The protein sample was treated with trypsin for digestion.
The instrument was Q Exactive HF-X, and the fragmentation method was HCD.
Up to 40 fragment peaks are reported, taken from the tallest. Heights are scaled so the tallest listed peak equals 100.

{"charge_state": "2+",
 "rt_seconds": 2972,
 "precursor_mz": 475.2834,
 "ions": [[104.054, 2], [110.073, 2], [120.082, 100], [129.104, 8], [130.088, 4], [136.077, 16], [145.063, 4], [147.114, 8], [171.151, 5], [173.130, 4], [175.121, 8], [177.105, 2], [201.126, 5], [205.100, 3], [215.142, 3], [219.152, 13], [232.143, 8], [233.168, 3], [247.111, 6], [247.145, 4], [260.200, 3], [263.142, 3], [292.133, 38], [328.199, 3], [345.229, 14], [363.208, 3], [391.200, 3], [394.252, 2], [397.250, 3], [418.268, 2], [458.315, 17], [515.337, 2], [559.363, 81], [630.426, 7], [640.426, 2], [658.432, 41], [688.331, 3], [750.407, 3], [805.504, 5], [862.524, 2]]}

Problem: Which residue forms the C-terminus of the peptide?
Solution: Arginine [R].

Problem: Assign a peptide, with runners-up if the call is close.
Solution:
1) SGFVTIIGR	99%

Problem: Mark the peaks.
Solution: 120.082 imm. F, 145.063 b2, 173.130 int VT-CO, 175.121 y1, 177.105 int GF-CO, 201.126 int VT, 205.100 int GF, 215.142 int TI, 219.152 int FV-CO, 232.143 y2, 247.145 int FV, 292.133 b3, 328.199 y3-NH3, 345.229 y3, 363.208 a4, 391.200 b4, 394.252 y7-H2O²⁺, 458.315 y4, 559.363 y5, 640.426 y6-H2O, 658.432 y6, 805.504 y7, 862.524 y8

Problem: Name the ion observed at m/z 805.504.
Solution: The signal at m/z 805.504 is annotated y7: the last 7 residues (FVTIIGR), charge 1+.

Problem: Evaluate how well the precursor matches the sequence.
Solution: From the calculated m/z, 475.2769, an error of +13.7 ppm follows.